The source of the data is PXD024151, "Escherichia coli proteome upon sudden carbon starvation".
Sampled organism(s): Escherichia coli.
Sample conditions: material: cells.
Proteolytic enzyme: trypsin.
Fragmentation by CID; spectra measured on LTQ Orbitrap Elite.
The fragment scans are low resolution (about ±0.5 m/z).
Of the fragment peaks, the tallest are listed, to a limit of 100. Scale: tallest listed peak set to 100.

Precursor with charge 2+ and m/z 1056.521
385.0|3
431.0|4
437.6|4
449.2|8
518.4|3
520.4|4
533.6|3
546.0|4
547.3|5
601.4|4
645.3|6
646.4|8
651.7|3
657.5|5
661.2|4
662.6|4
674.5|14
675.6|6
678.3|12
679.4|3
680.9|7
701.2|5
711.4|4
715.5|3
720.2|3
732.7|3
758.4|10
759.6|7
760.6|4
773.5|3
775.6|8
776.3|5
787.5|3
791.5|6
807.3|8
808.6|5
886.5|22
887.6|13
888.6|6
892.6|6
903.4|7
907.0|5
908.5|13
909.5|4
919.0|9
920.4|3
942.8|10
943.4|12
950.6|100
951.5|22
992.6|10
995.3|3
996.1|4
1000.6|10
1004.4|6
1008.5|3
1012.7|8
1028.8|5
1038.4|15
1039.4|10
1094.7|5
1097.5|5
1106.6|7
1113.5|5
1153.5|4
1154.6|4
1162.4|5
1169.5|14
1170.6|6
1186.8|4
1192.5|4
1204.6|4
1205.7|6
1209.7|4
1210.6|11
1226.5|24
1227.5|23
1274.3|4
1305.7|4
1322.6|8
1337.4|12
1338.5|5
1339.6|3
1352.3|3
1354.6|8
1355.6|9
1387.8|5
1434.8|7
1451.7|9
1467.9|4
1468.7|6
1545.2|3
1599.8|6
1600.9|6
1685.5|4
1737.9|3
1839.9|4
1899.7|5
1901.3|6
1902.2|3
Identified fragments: 645.3 b6 | 661.2 y5-NH3 | 678.3 y5 | 679.4 y5 isotope | 758.4 b7 | 807.3 y6 | 886.5 b8 | 887.6 b8 isotope | 908.5 y7 | 909.5 y7 isotope | 943.4 b9 | 950.6 y17 2+ | 1000.6 b10 | 1038.4 y8-NH3 | 1039.4 y8-NH3 isotope | 1169.5 y10 | 1170.6 y10 isotope | 1204.6 b12 | 1226.5 y11 | 1227.5 y11 isotope | 1305.7 b13 | 1354.6 y12 | 1434.8 b14
Shortlist:
1) VIPGFMIQGGGFTEQM[+15.9949]QQK - 99%
Calculated mass: 2111.0180 Da
Intensity explained: 44%
Cleavages seen: 9 of 18
Source protein: Peptidyl-prolyl cis-trans isomerase A (ppiA, P0AFL5)
Position in protein: 73-91